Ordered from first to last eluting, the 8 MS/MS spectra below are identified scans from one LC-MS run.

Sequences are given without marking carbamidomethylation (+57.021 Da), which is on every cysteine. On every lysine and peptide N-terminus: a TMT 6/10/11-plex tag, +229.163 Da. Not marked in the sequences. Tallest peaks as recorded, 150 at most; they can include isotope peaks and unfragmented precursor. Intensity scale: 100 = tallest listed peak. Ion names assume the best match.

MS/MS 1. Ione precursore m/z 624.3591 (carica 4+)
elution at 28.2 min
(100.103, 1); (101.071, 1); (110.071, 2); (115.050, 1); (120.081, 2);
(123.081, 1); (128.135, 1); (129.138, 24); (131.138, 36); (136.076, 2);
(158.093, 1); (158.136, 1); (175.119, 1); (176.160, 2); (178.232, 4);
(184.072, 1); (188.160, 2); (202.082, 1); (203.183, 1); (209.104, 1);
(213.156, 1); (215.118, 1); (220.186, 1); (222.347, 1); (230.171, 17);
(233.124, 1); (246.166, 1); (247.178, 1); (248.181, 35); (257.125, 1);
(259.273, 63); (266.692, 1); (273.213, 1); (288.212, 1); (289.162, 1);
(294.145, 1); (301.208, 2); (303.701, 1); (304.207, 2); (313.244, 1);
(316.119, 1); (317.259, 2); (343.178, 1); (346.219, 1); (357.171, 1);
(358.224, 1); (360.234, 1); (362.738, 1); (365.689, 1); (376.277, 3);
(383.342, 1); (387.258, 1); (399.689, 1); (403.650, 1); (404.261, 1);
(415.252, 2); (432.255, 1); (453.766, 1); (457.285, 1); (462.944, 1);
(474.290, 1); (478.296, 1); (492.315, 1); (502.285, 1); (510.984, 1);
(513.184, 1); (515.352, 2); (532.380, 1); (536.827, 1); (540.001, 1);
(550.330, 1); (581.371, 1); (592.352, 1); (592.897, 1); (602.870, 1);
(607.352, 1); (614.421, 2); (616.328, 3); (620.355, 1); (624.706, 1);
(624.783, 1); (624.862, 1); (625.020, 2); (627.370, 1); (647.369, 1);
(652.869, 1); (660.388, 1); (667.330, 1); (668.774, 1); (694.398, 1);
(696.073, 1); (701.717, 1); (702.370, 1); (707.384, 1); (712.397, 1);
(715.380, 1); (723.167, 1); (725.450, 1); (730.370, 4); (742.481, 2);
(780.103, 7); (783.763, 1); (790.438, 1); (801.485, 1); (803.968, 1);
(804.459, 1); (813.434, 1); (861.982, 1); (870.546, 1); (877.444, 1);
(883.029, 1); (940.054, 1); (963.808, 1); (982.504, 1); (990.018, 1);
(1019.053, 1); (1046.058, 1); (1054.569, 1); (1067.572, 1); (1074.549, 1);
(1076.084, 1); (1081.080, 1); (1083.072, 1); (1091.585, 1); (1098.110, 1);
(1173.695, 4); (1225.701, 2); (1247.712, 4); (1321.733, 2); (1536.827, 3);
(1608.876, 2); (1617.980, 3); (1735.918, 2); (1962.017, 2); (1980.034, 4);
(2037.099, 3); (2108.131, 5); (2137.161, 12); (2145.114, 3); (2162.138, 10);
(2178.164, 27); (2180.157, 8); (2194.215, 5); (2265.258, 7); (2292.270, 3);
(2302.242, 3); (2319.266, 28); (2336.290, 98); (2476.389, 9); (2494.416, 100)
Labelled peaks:
imm. Q	101.071
imm. F	120.081
reporter ion	128.135
reporter ion	129.138
reporter ion	131.138
cleaved tag	230.171
y2²⁺	266.692
a1	273.213
b1	301.208
y7³⁺	358.224
y1	376.277
a2	387.258
b2	415.252
a3	474.290
b3	502.285
y9³⁺	510.984
y2-NH3	515.352
y2	532.380
y7²⁺	536.827
y10³⁺	540.001
y3-NH3	614.421
b4	616.328
b5	730.370
y4-NH3	742.481
y5-NH3	870.546
b6	877.444
y11²⁺	883.029
y12²⁺	940.054
y8	1173.695
precursor²⁺	1247.712
b8	1321.733
b10	1536.827
y10	1617.980
b12	1735.918
y15	2194.215
precursor	2494.416
Likeliest peptide: ANSNNFSKTNAQQVRK, 0.90
Precursor mass error: +2.1 ppm | Protein's organism: Bacillus subtilis

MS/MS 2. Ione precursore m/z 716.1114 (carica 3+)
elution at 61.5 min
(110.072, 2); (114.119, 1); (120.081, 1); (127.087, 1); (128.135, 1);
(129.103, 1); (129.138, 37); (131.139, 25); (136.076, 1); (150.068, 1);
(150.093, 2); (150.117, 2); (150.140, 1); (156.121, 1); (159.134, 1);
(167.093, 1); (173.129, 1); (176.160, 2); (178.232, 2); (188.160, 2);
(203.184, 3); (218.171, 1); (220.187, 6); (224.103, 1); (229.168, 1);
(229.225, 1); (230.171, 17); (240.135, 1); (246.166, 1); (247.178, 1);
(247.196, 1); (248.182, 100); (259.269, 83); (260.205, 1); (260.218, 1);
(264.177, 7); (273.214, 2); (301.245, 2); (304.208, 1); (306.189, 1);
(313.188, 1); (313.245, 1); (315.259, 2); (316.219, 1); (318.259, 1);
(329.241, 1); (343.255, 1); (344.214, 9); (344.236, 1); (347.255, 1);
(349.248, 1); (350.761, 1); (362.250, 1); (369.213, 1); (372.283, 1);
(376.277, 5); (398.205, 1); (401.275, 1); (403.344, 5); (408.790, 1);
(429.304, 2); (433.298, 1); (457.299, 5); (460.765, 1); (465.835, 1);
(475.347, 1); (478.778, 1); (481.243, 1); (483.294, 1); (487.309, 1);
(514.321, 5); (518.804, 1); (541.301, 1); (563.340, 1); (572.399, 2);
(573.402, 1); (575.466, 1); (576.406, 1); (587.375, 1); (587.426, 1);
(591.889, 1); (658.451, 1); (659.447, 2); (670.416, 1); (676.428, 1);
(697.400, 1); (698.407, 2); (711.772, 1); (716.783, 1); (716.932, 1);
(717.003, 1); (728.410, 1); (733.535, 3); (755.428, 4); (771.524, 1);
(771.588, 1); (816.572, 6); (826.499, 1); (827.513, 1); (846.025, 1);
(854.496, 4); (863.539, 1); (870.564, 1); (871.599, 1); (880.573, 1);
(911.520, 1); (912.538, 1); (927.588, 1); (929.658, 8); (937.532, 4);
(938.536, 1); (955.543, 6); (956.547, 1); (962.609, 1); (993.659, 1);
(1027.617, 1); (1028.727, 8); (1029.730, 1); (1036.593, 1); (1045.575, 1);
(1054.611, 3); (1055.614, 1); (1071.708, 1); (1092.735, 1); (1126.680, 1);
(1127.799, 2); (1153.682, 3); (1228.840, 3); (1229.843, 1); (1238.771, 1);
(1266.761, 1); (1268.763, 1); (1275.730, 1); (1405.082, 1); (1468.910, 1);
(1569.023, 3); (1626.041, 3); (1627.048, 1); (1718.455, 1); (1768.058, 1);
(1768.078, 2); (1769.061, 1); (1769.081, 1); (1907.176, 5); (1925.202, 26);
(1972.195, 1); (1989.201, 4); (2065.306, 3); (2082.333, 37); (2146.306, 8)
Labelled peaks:
reporter ion	128.135
reporter ion	129.138
reporter ion	131.139
cleaved tag	230.171
a1	316.219
b1	344.214
y1	376.277
a2	429.304
b2	457.299
b3	514.321
a5	670.416
b5	698.407
y2	733.535
b6	755.428
y3-CH4SO	816.572
a7	826.499
b7	854.496
y3-NH3	863.539
y3	880.573
y4-CH4SO	929.658
b8-H2O	937.532
b8-H2O isotope	938.536
b8	955.543
b8 isotope	956.547
y4	993.659
y5-CH4SO	1028.727
y5-CH4SO isotope	1029.730
b9	1054.611
b9 isotope	1055.614
y6-CH4SO	1127.799
b10	1153.682
y7-CH4SO	1228.840
y7-CH4SO isotope	1229.843
a11	1238.771
b11	1266.761
y11-CH4SO	1569.023
y12-CH4SO	1626.041
y12-CH4SO isotope	1627.048
Likeliest peptide: NLGPSGVTVVIM[+15.9949]KK, 0.90
Precursor mass error: -1.9 ppm | Protein's organism: Bacillus subtilis

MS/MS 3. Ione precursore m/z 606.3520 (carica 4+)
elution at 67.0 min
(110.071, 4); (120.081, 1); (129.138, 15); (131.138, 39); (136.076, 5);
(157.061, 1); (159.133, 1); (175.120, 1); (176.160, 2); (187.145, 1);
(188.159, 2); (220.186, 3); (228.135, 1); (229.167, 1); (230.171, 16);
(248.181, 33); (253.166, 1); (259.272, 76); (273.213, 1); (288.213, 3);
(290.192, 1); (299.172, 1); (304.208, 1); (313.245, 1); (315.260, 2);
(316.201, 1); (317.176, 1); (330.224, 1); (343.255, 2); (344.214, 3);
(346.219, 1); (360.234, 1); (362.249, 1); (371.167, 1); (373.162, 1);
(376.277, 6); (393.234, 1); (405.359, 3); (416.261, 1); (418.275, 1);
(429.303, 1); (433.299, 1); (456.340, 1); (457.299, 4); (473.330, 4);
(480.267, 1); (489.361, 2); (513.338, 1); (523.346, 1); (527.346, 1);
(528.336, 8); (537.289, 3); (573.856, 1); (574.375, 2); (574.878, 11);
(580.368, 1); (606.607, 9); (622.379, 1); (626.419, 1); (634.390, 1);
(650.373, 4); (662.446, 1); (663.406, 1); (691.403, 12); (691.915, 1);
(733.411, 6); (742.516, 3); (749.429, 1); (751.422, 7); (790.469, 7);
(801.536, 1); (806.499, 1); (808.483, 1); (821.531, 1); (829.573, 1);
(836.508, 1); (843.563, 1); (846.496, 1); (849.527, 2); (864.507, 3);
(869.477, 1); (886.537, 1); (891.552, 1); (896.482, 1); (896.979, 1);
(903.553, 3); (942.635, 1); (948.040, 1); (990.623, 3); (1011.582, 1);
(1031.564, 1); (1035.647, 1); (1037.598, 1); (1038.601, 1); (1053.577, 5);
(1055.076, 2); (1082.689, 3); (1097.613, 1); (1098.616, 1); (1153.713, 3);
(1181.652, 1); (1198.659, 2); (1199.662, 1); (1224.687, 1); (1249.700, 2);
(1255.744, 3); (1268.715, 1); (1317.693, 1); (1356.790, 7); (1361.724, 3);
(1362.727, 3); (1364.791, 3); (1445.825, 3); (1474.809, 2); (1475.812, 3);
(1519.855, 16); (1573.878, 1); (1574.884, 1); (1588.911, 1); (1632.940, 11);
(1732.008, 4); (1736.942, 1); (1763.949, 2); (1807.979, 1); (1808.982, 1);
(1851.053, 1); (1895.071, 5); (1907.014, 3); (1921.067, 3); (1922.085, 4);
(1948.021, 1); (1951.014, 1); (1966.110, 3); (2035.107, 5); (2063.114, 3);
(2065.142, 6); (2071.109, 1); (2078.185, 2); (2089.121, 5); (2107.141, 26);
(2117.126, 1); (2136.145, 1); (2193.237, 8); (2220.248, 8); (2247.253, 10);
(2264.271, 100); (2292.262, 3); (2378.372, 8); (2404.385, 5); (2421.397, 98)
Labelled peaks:
reporter ion	129.138
reporter ion	131.138
imm. Y	136.076
y1	175.120
cleaved tag	230.171
b1	393.234
b2	480.267
b3	537.289
a4	622.379
b4	650.373
b5-H2O	733.411
y4	742.516
b5	751.422
a6	836.508
y5	843.563
b6-H2O	846.496
b6	864.507
y6	942.635
y8-CH4SO	1082.689
y11	1445.825
Likeliest peptide: YSGITLINNAGM[+15.9949]VTPIKR, 0.90
Precursor mass error: -1.3 ppm | Protein's organism: Bacillus subtilis

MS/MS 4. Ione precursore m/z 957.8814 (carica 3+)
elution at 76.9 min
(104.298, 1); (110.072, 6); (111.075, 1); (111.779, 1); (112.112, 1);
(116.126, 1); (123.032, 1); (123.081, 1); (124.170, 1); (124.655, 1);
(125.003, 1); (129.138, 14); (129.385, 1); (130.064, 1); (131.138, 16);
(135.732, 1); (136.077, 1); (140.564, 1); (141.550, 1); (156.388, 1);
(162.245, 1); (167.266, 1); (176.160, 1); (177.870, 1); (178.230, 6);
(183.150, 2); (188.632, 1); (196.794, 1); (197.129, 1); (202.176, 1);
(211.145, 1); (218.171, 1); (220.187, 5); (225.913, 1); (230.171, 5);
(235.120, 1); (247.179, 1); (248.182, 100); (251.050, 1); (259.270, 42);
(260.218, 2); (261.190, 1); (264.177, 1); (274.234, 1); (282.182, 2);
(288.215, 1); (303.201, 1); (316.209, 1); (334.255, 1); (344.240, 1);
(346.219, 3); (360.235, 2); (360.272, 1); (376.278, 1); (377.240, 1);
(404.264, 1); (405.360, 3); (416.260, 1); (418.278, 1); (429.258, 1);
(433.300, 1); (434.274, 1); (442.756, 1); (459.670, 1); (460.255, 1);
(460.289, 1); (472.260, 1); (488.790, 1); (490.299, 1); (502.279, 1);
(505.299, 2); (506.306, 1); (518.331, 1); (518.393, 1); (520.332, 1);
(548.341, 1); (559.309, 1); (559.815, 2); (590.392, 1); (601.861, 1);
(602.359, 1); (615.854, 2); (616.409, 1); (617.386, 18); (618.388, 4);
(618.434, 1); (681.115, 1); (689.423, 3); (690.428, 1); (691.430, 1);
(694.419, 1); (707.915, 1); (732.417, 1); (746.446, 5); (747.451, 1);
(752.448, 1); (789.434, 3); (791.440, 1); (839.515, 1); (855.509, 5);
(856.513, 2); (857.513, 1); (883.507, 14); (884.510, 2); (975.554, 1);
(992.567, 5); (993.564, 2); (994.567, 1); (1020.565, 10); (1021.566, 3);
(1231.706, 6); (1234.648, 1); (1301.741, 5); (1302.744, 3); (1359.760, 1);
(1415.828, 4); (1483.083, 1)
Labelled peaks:
imm. H	110.072
imm. H isotope	111.075
reporter ion	129.138
reporter ion	131.138
cleaved tag	230.171
internal-PIA	282.182
y1	376.278
b1	377.240
y2	433.300
y7-H2O²⁺	442.756
b2	505.299
b2 isotope	506.306
y3	520.332
b8²⁺	559.309
a3	590.392
b9²⁺	615.854
y4	617.386
y4 isotope	618.388
b4	689.423
b4 isotope	690.428
b4 2nd isotope	691.430
b11²⁺	707.915
y5	732.417
b5	746.446
b5 isotope	747.451
y6	789.434
a6	855.509
a6 isotope	856.513
a6 2nd isotope	857.513
b6	883.507
b6 isotope	884.510
a7	992.567
a7 isotope	993.564
a7 2nd isotope	994.567
b7	1020.565
b7 isotope	1021.566
b10	1301.741
b10 isotope	1302.744
Likeliest peptide: FQLAGHHPIALVGGATGLIGDPSGK, 0.90
Precursor mass error: +1.8 ppm | Protein's organism: Bacillus subtilis

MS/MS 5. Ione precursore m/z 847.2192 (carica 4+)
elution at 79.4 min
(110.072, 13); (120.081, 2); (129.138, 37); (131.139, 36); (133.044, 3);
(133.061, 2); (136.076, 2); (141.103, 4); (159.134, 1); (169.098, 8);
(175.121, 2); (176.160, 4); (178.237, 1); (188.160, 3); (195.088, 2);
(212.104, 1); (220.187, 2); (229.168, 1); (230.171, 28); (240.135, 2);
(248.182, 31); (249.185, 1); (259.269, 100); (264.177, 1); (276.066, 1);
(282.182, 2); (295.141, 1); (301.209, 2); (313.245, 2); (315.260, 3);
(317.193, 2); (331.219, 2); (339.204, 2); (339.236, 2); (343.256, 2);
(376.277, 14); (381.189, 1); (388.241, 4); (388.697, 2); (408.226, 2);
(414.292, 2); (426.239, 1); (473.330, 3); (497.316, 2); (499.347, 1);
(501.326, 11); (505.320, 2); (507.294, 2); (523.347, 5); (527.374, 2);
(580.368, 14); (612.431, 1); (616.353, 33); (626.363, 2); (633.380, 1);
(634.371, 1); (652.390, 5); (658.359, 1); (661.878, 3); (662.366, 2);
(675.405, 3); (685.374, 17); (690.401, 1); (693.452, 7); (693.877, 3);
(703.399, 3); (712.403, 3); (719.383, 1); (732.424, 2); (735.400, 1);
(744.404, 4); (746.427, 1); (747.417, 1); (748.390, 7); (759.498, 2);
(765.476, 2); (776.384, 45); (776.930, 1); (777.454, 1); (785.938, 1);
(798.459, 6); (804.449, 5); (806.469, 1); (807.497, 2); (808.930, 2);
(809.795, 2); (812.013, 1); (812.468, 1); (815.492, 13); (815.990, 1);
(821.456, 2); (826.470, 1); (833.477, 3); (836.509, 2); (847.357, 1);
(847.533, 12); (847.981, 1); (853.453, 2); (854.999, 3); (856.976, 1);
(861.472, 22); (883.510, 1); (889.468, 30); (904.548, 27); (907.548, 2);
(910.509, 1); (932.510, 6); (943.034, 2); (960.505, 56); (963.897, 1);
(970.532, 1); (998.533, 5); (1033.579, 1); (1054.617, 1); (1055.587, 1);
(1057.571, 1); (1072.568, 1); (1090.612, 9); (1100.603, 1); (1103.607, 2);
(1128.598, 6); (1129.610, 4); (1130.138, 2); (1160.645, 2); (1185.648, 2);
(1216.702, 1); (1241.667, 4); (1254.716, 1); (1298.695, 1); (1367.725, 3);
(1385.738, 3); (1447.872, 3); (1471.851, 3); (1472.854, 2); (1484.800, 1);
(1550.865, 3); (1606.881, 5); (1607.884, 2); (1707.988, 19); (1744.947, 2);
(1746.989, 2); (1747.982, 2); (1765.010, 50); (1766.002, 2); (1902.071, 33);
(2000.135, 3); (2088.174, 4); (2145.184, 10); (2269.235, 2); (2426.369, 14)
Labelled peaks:
imm. H	110.072
imm. F	120.081
reporter ion	129.138
reporter ion	131.139
imm. C(cam)	133.044
imm. Y	136.076
internal-AP-CO	141.103
internal-AP	169.098
internal-HG	195.088
internal-PN	212.104
cleaved tag	230.171
internal-APA	240.135
internal-DC	276.066
internal-LAP	282.182
b1	331.219
internal-PALG	339.204
y1	376.277
internal-GSVH	381.189
b2	388.241
internal-PALGS	426.239
a3	473.330
b3	501.326
y2	523.347
y3	580.368
b4	616.353
internal-GPYK	675.405
y4	693.452
a5	748.390
b5	776.384
internal-PYKGE	804.449
y5	807.497
a6	861.472
b6	889.468
y6	904.548
a7	932.510
y13-NH3²⁺	943.034
b7	960.505
y8	1090.612
a9	1100.603
b9	1128.598
b9 isotope	1129.610
b11	1298.695
b12-H2O	1367.725
b12	1385.738
y9	1447.872
b13	1484.800
y11	1707.988
y12-H2O	1746.989
y12-H2O isotope	1747.982
y12	1765.010
y12 isotope	1766.002
y13	1902.071
y15	2088.174
y16	2145.184
y19	2426.369
Likeliest peptide: TGIDCLAPALGSVHGPYKGEPNLGFK, 0.99
Precursor mass error: +0.1 ppm | Protein's organism: Bacillus subtilis

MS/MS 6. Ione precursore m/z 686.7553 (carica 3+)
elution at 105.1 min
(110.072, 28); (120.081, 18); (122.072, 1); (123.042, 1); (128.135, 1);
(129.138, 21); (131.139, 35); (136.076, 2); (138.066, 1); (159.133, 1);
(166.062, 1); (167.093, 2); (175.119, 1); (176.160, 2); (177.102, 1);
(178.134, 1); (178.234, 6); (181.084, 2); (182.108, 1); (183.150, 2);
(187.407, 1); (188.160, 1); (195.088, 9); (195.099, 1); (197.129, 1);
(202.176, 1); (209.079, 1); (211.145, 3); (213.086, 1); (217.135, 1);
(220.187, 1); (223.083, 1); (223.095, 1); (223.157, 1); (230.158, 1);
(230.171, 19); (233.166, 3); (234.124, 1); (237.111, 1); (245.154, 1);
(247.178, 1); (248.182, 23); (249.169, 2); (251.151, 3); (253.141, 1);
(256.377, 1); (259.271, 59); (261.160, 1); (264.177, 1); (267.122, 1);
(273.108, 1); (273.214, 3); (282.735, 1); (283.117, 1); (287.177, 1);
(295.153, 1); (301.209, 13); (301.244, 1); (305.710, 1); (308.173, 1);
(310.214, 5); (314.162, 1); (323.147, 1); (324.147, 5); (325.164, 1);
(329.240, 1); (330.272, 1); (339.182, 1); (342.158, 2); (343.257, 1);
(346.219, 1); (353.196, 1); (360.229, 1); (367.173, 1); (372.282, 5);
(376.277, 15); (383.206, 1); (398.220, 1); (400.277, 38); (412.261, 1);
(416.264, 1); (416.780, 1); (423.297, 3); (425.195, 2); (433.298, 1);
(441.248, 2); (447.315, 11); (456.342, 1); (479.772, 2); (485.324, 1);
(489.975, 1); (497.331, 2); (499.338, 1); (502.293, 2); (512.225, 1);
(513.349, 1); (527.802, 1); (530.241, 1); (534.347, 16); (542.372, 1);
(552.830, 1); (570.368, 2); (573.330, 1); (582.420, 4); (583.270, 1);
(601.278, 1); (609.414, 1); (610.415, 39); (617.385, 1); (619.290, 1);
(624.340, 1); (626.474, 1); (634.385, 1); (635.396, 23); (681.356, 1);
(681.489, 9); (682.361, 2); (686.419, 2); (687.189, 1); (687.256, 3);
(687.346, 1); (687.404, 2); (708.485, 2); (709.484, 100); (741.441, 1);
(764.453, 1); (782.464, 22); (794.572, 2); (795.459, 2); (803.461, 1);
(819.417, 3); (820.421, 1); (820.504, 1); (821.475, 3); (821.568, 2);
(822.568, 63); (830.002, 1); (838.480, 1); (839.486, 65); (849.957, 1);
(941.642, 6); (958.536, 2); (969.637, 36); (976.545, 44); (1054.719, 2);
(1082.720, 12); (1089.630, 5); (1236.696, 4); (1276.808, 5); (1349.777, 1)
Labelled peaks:
imm. H	110.072
imm. F	120.081
reporter ion	128.135
reporter ion	129.138
reporter ion	131.139
internal-HG-CO	167.093
internal-PL-CO	183.150
internal-HG	195.088
internal-VP	197.129
internal-PL	211.145
internal-IH-CO	223.157
cleaved tag	230.171
internal-IF-CO	233.166
internal-IH	251.151
internal-IF	261.160
a1	273.214
b1	301.209
internal-IHG	308.173
internal-VPL	310.214
internal-HGF	342.158
internal-VIF	360.229
a2	372.282
y1	376.277
internal-FIH	398.220
b2	400.277
internal-PLVI	423.297
y2	447.315
y7-H2O²⁺	479.772
b3	497.331
y3	534.347
internal-PLVIF	570.368
a4	582.420
b4	610.415
y4-H2O	617.385
y4	635.396
a5	681.489
b5	709.484
y5-H2O	764.453
y5	782.464
a6	794.572
y6-H2O	821.475
b6	822.568
y13²⁺	830.002
y6	839.486
a7	941.642
y7-H2O	958.536
b7	969.637
y7	976.545
b8	1082.720
y8	1089.630
y9	1236.696
b10	1276.808
y10	1349.777
Likeliest peptide: AVPLVIFIHGFTSAK, 0.99
Precursor mass error: -0.1 ppm | Protein's organism: Bacillus subtilis

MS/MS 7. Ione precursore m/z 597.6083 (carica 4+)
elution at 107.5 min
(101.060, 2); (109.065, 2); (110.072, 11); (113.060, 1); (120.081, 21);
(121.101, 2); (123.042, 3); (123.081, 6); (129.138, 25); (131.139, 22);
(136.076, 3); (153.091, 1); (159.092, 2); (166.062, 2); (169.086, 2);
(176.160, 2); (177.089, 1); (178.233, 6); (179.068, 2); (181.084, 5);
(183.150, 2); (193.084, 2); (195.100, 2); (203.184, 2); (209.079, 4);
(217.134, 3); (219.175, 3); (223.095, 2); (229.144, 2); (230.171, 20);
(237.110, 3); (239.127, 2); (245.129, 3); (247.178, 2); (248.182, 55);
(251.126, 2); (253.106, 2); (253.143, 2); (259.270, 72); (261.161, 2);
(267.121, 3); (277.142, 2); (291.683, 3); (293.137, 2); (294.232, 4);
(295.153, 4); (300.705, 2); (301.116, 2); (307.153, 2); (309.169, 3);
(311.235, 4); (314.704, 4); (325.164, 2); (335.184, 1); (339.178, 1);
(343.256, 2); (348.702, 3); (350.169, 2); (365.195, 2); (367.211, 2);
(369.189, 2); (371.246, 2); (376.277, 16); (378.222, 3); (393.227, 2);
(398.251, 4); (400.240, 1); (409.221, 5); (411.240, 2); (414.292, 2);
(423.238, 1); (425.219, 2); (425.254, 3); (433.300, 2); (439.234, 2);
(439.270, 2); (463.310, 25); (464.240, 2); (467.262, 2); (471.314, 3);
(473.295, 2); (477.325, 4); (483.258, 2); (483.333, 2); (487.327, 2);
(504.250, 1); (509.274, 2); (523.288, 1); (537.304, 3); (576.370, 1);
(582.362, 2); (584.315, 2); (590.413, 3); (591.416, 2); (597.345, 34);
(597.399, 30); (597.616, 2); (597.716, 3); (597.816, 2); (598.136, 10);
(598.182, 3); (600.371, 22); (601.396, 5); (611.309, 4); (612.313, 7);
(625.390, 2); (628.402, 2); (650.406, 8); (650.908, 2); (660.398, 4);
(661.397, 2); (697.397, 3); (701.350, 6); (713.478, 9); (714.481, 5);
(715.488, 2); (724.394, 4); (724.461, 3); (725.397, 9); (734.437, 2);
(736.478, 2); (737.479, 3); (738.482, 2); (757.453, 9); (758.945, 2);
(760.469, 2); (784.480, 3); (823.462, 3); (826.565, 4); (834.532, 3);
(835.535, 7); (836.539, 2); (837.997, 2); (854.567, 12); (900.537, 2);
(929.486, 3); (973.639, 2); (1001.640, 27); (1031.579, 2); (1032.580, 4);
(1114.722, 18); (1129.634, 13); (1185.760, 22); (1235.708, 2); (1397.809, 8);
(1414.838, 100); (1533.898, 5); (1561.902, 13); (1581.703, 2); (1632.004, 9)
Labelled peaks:
imm. H	110.072
imm. F	120.081
reporter ion	129.138
reporter ion	131.139
cleaved tag	230.171
internal-LF	261.161
y3-H2O²⁺	291.683
internal-AND	301.116
b3²⁺	314.704
b4²⁺	371.246
y1	376.277
y2	463.310
internal-LLFL	487.327
y3-H2O	582.362
precursor⁴⁺	597.616
y3	600.371
b3	628.402
b9²⁺	650.406
b9²⁺ isotope	650.908
b4-NH3	724.461
b12²⁺	837.997
b5	854.567
a6	973.639
b6	1001.640
b7	1114.722
b8	1185.760
b10-NH3	1397.809
b10	1414.838
a11	1533.898
b11	1561.902
Likeliest peptide: RLELLFLANDFLIHSK, 0.99
Precursor mass error: -4.2 ppm | Protein's organism: Bacillus subtilis
Further peaks fit a co-eluting peptide: ISAVLLQPFLTK, charge 3, m/z 596.72; its peaks: y2 477.325, y3 590.413, b5 713.478, y4 737.479, b6 826.565, y5 834.532

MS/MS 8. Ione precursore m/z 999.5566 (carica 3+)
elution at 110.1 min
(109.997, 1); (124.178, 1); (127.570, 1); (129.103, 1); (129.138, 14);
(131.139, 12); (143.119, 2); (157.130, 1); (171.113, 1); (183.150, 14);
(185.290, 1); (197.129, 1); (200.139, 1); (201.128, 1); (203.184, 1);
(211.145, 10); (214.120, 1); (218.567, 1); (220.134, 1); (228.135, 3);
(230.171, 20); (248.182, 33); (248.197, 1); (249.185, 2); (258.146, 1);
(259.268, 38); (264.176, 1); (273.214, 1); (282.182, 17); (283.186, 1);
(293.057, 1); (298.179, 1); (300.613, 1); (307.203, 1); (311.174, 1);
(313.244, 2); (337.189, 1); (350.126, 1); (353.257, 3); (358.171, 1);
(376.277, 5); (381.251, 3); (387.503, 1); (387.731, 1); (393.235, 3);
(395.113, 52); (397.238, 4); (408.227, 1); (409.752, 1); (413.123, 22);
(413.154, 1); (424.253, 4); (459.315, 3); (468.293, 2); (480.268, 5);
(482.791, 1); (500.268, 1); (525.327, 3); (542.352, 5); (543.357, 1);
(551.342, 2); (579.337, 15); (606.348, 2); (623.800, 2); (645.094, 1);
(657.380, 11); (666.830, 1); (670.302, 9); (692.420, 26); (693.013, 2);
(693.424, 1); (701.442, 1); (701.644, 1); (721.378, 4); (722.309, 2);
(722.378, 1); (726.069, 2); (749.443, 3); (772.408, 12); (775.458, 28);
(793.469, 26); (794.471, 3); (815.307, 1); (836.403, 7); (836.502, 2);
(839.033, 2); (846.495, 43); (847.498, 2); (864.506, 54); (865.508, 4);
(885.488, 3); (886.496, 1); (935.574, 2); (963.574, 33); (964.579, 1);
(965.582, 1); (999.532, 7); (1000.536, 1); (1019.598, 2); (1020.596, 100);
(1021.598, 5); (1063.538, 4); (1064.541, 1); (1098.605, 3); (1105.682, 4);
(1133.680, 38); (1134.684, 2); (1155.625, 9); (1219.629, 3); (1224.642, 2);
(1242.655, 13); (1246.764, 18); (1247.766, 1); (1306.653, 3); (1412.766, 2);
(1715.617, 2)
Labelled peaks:
reporter ion	129.138
reporter ion	131.139
internal-AV-CO	143.119
internal-AV	171.113
internal-LP-CO	183.150
internal-NI-CO	200.139
internal-LP	211.145
internal-VN	214.120
internal-NI	228.135
cleaved tag	230.171
internal-AVS	258.146
internal-PIA	282.182
internal-PIA isotope	283.186
internal-SGVN	358.171
y1	376.277
internal-GLLP	381.251
b1	393.235
y2-CH4SO	459.315
b2	480.268
a3	551.342
b3	579.337
y3-CH4SO	606.348
b4	692.420
b4 isotope	693.424
y4-CH4SO	721.378
y4-CH4SO isotope	722.378
b5-H2O	775.458
b5	793.469
b5 isotope	794.471
y5-CH4SO	836.403
b6-H2O	846.495
b6-H2O isotope	847.498
b6	864.506
b6 isotope	865.508
a7	935.574
b7	963.574
b7 isotope	964.579
b7 2nd isotope	965.582
b8	1020.596
b8 isotope	1021.598
y7-CH4SO	1063.538
y7-CH4SO isotope	1064.541
a9	1105.682
b9	1133.680
b9 isotope	1134.684
y9-CH4SO	1219.629
b10	1246.764
b10 isotope	1247.766
y10-CH4SO	1306.653
Likeliest peptide: YSVLTAVGLLPIAVSGVNIDDM[+15.9949]M[+15.9949]K, 0.90
Precursor mass error: +3.3 ppm | Protein's organism: Bacillus subtilis

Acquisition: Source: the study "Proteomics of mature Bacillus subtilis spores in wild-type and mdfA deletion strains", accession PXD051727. The material is from Bacillus subtilis PY79. Sample conditions: strain: PY79; material: mature spores; extract: high pH reversed-phase peptide fraction; fraction: 8. Digestion protease: trypsin. What were the spectra measured on? Orbitrap Fusion.